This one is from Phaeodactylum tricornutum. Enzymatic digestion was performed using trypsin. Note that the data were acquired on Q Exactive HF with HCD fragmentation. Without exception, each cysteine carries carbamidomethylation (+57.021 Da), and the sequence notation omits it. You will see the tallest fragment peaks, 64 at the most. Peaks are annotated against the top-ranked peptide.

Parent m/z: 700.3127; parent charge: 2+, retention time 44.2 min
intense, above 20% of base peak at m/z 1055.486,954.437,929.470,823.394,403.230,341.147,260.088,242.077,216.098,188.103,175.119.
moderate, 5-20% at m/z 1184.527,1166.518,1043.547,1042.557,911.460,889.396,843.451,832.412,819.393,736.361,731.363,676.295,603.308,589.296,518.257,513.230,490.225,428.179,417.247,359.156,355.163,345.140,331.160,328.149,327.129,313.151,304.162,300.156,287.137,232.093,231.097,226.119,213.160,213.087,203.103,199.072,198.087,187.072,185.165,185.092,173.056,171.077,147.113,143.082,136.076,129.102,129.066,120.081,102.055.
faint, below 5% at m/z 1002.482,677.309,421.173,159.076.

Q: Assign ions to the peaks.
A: {"y1+": 175.119, "y2+": 304.162, "y3+": 403.230, "y4+": 518.257, "y5+": 589.296, "y6+": 736.361, "y7+": 823.394, "y8+": 954.437, "y9+": 1055.486, "y10+": 1184.527, "b2+": 216.098, "b3+": 345.140, "y2-NH3+": 287.137, "y10-H2O+": 1166.518, "b2-H2O+": 198.087, "b2-NH3+": 199.072, "b3-H2O+": 327.129, "b4-H2O+": 428.179, "a2+": 188.103, "AD-CO internal": 159.076, "AD internal": 187.072, "TE-CO internal": 203.103, "TE-H2O internal": 213.087, "TE internal": 231.097, "SFAD internal": 421.173, "immonium E": 102.055, "immonium F": 120.081}

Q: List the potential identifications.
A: NTETMSFADVER
Chance of being right: 99%

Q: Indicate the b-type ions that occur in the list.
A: b2 and b3.

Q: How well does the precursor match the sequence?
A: The calculated m/z is 700.3115, so the error is +1.6 ppm.

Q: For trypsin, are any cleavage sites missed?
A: No missed cleavages.

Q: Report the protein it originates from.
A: dihydrolipoyllysine-residue succinyltransferase (PTTT1_LOCUS31782, A0A8J9SZL0), residues 259 to 270.